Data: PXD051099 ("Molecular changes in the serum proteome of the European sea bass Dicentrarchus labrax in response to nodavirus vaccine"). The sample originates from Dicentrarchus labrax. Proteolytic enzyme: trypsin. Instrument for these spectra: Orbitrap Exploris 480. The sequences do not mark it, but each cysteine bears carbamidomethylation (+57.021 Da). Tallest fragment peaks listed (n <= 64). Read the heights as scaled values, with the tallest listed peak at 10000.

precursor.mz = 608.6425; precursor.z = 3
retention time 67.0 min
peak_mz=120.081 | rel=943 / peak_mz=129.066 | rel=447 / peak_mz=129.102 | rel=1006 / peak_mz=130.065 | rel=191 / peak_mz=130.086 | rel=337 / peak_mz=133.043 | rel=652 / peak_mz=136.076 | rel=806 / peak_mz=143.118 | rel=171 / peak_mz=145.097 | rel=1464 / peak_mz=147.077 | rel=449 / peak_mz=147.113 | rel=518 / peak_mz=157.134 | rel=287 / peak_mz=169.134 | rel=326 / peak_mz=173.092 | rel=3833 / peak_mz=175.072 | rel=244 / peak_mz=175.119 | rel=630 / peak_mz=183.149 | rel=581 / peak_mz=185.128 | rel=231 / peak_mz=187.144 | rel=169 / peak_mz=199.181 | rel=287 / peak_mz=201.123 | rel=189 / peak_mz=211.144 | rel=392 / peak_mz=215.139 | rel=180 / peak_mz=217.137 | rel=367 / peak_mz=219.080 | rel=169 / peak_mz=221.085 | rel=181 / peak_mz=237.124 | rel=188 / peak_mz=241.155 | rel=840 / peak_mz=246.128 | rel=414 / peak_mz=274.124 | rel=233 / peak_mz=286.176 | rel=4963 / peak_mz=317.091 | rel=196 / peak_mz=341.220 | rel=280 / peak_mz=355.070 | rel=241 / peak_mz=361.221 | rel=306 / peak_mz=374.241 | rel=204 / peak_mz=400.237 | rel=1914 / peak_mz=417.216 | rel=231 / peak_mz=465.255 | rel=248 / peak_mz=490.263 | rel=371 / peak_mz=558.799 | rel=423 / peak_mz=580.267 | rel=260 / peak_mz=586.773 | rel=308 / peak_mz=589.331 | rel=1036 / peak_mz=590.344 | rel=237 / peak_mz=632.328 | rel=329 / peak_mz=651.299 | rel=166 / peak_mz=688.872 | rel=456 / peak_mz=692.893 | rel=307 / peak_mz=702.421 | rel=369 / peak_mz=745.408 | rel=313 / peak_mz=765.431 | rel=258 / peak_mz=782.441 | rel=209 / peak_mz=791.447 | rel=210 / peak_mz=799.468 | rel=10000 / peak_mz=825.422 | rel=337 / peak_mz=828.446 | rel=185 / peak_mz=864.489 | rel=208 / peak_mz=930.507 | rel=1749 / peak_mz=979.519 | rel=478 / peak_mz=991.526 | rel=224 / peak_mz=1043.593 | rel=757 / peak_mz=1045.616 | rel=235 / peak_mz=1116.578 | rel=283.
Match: SSCILFHDVFSRLDK
Assignment confidence: 90%
Modified residues: only the fixed ones
Precursor error: +1.1 ppm
Explained intensity: 17%
Backbone bonds with an ion: 9 of 14
Protein match: Multiple inositol polyphosphate phosphatase 1 (minpp1a, A0A8P4GAS6)
Species: Dicentrarchus labrax
Stretches of unproven order: F10-D14
Ions assigned:
  120.081 F immonium
  129.102 y1-H2O
  130.086 y1-NH3
  133.043 C(cam) immonium
  147.077 a2
  147.113 y1
  175.072 b2
  317.091 b3-H2O
  490.263 y8++
  558.799 y9++
  632.328 y10++
  688.872 y11++
  745.408 y12++
  765.431 y6
  825.422 y13++
  864.489 y7
  979.519 y8
  1116.578 y9
Probable second peptide in the scan: TALMPIVESVR, charge 2, m/z 608.34; its peaks: b2 173.092, y1 175.119, b3 286.176, y3 361.221, b4 417.216, y5 589.331, y7 799.468, y8 930.507, y9 1043.593